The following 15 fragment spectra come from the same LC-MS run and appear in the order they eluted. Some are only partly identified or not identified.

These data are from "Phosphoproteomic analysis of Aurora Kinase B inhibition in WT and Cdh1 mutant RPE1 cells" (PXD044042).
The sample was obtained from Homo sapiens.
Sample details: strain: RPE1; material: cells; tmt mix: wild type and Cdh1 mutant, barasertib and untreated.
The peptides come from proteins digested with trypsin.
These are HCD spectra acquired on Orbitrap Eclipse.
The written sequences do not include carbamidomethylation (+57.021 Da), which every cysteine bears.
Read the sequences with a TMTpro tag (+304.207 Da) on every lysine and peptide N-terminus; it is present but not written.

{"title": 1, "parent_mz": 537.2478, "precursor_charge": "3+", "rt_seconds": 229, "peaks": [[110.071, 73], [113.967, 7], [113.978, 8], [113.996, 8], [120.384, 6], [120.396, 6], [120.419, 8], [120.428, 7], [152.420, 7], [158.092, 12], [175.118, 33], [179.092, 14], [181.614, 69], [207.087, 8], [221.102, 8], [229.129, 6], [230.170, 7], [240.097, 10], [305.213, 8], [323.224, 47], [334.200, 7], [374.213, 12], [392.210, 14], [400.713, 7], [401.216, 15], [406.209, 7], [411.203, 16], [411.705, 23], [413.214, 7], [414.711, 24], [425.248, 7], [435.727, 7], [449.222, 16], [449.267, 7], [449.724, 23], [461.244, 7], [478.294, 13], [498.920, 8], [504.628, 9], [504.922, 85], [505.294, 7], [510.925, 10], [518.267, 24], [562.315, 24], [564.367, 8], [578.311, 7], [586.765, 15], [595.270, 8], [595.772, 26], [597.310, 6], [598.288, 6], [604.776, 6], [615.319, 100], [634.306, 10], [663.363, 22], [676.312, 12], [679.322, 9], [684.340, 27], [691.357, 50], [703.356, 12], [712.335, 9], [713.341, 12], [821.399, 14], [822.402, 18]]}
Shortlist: no reliable match

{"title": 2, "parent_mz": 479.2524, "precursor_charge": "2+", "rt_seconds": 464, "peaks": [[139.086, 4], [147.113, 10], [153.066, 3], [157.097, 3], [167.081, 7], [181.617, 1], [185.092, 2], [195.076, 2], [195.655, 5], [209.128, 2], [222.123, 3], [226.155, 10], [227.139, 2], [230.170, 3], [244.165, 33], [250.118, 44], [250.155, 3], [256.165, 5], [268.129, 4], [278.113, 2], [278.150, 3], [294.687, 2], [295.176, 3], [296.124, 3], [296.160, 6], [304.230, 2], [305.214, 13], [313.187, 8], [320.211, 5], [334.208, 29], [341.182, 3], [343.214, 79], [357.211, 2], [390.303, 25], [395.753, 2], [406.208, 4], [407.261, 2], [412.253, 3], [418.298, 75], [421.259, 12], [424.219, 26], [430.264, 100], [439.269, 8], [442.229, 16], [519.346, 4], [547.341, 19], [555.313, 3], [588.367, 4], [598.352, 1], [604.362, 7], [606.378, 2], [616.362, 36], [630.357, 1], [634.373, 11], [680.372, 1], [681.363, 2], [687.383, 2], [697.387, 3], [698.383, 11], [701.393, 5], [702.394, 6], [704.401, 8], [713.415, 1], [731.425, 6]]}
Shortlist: none found

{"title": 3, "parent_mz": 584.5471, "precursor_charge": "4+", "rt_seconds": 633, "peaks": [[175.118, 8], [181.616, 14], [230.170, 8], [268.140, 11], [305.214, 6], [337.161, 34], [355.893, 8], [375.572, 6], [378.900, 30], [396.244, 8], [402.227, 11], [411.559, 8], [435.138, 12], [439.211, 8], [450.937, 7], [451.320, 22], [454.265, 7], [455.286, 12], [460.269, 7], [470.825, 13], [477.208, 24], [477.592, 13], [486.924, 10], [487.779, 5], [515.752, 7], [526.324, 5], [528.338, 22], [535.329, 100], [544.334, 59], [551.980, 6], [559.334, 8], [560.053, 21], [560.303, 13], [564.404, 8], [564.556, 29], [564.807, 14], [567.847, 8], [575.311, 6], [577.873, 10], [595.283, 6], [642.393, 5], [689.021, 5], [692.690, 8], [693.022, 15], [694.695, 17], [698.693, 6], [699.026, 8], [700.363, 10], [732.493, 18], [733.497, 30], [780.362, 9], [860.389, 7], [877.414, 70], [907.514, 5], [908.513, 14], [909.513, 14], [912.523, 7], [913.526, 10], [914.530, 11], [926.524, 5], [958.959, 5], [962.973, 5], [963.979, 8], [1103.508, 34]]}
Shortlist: unassigned

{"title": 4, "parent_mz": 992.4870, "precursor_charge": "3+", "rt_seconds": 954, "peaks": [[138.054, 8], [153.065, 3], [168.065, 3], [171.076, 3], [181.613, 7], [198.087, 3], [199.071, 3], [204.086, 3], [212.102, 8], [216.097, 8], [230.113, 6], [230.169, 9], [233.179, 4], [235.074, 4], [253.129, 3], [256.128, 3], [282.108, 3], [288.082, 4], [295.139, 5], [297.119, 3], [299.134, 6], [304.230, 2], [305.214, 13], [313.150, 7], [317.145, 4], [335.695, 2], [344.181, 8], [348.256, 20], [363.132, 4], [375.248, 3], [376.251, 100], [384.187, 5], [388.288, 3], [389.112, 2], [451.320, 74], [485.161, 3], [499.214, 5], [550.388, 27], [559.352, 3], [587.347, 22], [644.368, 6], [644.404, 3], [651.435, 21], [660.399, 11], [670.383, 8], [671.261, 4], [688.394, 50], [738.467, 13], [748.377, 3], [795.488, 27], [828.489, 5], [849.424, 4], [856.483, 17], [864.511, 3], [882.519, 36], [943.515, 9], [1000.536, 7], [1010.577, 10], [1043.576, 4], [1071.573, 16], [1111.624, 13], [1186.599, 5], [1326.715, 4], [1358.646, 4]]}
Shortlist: no confident match

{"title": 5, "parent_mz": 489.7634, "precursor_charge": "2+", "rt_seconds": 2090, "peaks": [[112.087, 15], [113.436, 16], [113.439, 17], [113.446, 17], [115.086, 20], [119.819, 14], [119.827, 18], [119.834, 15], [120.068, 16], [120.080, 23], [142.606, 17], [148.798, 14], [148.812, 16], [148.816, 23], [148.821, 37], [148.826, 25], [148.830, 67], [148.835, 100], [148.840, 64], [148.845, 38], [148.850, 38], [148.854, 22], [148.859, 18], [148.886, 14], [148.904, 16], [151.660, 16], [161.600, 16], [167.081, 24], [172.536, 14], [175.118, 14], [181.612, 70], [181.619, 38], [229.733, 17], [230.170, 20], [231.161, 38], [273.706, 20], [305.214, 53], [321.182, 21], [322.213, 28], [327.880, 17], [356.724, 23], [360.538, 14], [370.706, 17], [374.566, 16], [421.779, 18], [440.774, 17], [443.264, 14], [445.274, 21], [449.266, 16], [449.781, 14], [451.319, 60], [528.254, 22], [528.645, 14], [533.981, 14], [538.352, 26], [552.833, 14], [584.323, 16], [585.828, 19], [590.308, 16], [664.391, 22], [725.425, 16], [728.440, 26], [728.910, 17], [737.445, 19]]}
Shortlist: not identified

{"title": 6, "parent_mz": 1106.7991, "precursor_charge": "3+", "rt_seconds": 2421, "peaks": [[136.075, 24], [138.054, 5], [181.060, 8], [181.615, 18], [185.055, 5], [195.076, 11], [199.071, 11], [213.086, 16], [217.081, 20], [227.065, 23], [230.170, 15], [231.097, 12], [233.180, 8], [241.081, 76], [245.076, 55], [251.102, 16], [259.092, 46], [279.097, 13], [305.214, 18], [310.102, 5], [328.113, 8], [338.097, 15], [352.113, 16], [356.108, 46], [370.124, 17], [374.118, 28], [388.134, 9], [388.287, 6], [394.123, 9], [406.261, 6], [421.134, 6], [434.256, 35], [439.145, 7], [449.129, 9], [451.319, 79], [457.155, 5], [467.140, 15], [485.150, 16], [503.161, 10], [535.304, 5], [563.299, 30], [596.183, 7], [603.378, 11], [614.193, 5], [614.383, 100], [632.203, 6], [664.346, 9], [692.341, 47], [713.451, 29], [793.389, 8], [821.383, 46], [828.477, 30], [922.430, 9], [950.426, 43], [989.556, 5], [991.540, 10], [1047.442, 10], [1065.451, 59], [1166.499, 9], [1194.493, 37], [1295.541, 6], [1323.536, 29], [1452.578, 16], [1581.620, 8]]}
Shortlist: not identified

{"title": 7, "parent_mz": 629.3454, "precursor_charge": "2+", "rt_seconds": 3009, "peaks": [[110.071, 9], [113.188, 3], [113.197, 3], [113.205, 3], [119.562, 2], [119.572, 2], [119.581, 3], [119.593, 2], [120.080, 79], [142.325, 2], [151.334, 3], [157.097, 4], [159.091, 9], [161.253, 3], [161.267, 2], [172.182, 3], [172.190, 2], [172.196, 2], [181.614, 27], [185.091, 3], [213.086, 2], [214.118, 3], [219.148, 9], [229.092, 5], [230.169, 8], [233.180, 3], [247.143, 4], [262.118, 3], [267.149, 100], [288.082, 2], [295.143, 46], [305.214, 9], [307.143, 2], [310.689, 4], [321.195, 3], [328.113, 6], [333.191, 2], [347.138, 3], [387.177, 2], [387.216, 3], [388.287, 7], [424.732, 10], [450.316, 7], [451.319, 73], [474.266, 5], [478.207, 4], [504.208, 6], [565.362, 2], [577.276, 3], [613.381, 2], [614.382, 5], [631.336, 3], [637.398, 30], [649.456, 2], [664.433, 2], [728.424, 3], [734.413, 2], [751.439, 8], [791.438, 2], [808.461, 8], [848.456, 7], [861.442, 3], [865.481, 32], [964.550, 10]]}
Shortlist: unidentified

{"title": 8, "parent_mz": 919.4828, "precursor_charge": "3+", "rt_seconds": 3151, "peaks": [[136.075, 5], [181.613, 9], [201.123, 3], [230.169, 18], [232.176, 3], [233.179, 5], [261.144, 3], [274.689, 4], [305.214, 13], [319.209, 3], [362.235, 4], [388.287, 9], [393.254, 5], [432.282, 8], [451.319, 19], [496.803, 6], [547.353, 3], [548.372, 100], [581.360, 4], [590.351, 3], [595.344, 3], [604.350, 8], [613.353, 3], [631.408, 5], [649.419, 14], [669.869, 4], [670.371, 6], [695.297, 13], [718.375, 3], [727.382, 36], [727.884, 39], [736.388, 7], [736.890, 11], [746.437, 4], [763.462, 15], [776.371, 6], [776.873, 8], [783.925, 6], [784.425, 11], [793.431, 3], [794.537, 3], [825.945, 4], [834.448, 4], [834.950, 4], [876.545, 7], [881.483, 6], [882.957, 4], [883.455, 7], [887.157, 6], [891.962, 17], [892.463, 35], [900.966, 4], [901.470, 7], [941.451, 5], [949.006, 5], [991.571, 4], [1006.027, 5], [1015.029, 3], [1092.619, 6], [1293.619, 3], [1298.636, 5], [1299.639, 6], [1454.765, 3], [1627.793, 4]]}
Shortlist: no reliable match

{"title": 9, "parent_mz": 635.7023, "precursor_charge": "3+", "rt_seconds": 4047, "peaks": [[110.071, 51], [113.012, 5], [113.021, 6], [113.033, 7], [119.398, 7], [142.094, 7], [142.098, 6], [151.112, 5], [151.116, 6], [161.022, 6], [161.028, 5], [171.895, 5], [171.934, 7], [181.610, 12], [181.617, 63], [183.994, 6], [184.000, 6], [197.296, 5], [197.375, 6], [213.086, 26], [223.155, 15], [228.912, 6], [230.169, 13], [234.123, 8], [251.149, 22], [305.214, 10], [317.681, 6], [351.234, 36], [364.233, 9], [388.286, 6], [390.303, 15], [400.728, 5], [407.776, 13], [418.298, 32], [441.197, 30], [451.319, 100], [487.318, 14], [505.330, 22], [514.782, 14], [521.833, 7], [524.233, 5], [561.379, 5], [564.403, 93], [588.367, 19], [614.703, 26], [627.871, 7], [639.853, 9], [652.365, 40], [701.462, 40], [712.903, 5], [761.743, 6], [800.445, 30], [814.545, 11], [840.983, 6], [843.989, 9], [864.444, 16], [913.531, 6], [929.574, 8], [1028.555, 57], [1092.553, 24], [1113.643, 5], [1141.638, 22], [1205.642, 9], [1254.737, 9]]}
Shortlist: no confident match

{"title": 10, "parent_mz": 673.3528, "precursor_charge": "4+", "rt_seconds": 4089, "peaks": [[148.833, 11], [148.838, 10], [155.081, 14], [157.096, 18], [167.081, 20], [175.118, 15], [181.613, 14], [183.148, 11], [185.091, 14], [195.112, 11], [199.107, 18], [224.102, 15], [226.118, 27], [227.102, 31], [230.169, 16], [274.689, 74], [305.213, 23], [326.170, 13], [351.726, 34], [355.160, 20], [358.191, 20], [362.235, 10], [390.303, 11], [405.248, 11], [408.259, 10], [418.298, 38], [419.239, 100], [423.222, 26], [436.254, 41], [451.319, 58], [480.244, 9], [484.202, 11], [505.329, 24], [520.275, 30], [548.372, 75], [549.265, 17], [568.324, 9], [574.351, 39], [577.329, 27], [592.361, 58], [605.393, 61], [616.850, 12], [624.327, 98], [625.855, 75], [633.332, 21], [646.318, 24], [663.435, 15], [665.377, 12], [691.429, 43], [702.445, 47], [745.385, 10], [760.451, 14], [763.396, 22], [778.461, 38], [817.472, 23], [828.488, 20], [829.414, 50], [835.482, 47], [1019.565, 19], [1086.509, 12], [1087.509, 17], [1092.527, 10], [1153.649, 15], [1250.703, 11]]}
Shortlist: unknown

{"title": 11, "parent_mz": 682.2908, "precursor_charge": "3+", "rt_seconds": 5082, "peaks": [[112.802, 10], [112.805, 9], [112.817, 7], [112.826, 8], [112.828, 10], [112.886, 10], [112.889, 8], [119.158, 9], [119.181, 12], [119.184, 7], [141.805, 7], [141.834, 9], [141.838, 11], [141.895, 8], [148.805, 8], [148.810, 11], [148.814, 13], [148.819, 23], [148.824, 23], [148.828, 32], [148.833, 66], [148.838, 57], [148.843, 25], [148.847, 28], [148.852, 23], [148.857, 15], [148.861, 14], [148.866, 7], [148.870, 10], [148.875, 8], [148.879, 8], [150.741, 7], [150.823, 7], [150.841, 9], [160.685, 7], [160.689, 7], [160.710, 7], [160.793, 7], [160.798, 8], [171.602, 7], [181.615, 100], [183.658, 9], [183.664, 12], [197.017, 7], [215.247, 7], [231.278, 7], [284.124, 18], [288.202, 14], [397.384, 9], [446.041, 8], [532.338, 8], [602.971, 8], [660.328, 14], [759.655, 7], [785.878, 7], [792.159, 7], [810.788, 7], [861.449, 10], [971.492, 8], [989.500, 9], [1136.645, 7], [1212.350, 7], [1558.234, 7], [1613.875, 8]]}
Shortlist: no peptide assigned

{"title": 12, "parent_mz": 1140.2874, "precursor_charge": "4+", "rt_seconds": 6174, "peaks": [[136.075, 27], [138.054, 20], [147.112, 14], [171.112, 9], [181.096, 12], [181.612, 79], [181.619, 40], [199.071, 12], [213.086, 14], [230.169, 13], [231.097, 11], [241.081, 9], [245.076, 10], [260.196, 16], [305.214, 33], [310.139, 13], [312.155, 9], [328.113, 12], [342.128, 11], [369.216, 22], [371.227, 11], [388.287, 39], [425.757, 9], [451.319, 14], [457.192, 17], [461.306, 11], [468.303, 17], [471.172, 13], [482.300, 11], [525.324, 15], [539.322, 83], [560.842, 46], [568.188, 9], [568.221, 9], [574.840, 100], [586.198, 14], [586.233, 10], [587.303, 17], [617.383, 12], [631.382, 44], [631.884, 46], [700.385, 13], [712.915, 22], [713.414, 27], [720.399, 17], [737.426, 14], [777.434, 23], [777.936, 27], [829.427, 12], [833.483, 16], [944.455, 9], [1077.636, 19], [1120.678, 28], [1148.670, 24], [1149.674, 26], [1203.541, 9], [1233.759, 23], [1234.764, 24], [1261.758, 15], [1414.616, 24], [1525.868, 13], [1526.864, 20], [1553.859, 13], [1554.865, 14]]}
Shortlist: no reliable match

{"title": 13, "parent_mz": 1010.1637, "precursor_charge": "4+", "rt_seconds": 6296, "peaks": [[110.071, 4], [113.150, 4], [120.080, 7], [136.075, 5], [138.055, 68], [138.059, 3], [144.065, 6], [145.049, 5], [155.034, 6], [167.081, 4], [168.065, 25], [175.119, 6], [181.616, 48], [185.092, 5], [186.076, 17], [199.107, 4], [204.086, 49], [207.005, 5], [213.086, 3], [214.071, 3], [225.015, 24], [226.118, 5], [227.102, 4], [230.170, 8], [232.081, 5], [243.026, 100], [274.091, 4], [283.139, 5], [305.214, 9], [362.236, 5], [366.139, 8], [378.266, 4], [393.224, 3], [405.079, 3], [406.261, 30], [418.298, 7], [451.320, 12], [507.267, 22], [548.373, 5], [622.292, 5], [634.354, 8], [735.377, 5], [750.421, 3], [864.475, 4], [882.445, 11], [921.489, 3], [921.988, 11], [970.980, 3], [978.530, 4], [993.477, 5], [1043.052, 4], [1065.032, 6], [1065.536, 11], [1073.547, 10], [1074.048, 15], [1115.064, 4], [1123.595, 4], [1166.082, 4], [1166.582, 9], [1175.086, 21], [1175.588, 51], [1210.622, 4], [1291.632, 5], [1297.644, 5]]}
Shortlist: unknown

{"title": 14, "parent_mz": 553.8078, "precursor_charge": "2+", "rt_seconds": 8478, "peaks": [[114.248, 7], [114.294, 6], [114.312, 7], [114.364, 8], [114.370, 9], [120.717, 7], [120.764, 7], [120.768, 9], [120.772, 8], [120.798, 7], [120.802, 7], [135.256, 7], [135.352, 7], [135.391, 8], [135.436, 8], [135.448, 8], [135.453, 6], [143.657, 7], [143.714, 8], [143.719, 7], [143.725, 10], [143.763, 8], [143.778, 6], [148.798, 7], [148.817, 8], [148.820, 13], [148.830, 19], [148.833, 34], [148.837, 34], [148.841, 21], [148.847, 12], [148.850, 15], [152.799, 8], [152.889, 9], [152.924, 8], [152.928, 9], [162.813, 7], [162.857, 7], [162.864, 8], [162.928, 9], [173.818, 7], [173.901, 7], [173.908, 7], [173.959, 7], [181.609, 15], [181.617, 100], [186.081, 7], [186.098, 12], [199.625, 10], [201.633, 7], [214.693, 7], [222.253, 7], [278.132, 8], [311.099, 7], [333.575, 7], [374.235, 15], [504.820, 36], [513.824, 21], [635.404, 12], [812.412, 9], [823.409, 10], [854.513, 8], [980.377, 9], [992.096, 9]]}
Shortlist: no reliable match

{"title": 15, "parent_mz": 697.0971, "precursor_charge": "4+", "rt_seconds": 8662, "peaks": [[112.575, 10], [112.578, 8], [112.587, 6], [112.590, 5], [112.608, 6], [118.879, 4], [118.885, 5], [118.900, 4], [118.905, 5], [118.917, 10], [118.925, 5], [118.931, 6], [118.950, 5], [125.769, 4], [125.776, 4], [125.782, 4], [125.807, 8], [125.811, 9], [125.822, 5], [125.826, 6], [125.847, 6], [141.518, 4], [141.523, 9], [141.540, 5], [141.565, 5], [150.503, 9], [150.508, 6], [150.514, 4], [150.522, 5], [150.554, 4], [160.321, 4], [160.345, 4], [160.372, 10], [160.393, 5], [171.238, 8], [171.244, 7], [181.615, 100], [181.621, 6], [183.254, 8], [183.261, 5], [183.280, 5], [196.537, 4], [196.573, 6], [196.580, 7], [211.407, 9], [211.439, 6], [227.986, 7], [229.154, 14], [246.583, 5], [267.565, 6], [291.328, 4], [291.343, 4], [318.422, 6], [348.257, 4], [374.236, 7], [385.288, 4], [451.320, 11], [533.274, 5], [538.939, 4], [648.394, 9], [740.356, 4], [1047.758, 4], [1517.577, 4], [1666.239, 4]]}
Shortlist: unidentified